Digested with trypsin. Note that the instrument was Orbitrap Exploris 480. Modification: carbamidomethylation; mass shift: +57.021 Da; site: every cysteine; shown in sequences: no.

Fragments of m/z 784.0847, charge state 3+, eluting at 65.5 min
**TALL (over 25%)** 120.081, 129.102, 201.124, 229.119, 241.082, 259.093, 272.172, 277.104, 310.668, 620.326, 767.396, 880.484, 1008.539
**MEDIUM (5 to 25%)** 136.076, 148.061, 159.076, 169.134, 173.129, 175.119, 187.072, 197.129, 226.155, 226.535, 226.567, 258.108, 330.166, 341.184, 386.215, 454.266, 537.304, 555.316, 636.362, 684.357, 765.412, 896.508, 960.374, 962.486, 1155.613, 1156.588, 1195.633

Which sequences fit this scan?
VPKETVEIGGNAFQIFPHNPR [almost certain, 99%]

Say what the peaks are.
mz,ion
175.119,y1
272.172,y2
386.215,y3
620.326,y5
310.668,y5++
767.396,y6
880.484,y7
1008.539,y8
1155.613,y9
197.129,b2
454.266,b4
555.316,b5
896.508,b8
1195.633,b12
537.304,b5-H2O
765.412,b7-H2O
169.134,a2
173.129,int. TV-CO
201.124,int. TV
226.155,int. PK
229.119,int. VE
330.166,int. ETV
684.357,int. PKETVE
120.081,imm(F)

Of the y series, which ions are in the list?
y1, y2, y3, y5, y6, y7, y8 and y9.